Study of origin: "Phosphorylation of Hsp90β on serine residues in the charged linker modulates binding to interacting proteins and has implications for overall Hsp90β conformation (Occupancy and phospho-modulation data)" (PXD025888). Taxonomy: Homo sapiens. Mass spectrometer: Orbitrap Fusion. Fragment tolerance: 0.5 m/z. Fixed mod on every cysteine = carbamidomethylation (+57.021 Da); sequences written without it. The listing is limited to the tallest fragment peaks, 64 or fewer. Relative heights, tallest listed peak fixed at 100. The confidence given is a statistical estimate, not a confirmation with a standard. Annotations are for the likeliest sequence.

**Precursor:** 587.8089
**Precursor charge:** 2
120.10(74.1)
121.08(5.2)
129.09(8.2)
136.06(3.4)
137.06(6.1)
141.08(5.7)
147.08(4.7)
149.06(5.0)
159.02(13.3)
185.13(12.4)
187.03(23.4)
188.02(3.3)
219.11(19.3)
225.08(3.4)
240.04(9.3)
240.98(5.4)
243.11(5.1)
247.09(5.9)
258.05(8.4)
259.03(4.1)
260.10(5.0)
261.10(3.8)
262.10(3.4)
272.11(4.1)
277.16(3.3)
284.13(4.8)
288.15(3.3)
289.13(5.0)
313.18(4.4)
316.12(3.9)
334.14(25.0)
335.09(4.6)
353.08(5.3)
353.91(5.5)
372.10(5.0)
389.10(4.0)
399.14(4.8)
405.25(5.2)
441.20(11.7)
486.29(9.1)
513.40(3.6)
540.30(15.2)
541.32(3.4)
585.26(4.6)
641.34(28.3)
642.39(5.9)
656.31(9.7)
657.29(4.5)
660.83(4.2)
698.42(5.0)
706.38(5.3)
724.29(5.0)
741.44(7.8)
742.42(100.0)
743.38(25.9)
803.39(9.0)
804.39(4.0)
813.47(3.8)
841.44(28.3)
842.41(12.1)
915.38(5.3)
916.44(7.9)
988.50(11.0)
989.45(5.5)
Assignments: 120.10 (imm(F)) | 159.02 (a2) | 185.13 (y1) | 187.03 (b2) | 313.18 (y2) | 316.12 (b3-H2O) | 334.14 (b3) | 405.25 (a4) | 441.20 (y3) | 540.30 (y4) | 541.32 (y4 M+1) | 641.34 (y5) | 642.39 (y5 M+1) | 706.38 (a7) | 724.29 (y6-H2O) | 742.42 (y6) | 743.38 (y6 M+1) | 841.44 (y7) | 842.41 (y7 M+1) | 988.50 (y8) | 989.45 (y8 M+1)
Peptide: GEFVTTVQQR(+10)
Posterior probability: 99%
Alternative assignments: none
Modified residues: a heavy SILAC label on R10 | Chemical formula: C44[13C]6H81N11[15N]4O17 | Theoretical neutral mass: 1173.6018 Da | Error: +1.3 ppm | Intensity explained: 63% | Cleavages seen: 8 of 9 | Protein match: Malate dehydrogenase, cytoplasmic (MDH1, P40925)